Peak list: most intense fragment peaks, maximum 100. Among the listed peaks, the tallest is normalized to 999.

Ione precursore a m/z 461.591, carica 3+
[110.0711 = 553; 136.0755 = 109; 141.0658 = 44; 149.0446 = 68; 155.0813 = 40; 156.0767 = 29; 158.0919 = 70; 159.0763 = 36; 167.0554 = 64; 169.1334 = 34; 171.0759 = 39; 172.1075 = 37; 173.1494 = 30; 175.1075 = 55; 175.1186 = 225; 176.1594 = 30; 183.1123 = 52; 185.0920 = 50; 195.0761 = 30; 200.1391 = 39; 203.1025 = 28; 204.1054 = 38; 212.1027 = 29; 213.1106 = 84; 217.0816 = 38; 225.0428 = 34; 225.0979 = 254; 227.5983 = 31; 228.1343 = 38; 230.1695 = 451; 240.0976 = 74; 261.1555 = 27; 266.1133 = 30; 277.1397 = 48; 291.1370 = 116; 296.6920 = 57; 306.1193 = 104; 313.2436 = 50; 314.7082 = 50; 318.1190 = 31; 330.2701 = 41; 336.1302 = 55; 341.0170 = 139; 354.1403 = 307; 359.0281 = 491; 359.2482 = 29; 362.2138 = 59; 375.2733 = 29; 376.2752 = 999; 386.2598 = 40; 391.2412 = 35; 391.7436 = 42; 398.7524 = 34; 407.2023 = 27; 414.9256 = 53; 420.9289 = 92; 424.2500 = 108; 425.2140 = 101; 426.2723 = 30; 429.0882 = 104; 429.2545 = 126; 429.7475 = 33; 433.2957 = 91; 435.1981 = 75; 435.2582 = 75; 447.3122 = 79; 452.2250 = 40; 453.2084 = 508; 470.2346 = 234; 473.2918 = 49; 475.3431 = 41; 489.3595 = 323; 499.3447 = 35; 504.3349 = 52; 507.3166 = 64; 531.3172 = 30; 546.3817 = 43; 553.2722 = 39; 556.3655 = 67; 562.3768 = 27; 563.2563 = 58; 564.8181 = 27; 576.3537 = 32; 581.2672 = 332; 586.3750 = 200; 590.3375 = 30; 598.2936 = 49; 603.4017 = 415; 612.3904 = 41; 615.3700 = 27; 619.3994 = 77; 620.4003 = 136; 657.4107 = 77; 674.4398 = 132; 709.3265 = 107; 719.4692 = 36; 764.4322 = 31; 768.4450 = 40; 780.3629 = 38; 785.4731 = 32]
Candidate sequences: {"HSEVQQANLK(+229.16)": "very strong, 99%"}
Molecular formula: C56[13C]4H100N17[15N]O19
Matched intensity: 53%
Taxon: Mus musculus
Observed mass: 1381.751 Da
Residues the ladder does not order: H1-S2
Annotation: y1 376.2752, Imm-H 110.0711, b4 453.2084, cleaved tag 230.1695, y3 603.4017, b5 581.2672, y2 489.3595, b3 354.1403, b2 225.0979, y3-NH3 586.3750, y4 674.4398, b5 2+ 291.1370, b6 709.3265, a4 425.2140, y4-NH3 657.4107, b4-H2O 435.1981, b5-H2O 563.2563, b3-H2O 336.1302, a5 553.2722, int. VQ-CO 200.1391, b7 780.3629, int. SE 217.0816, int. VQ 228.1343, y5-NH3 785.4731, y1-NH3 359.2482

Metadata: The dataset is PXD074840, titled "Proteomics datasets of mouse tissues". This one is from Mus musculus. Sample conditions: strain: C57BL/6N; sex: male and female mixed in TMT set. Digested with trypsin. MS2 spectra: HCD, acquired on Orbitrap Exploris 240.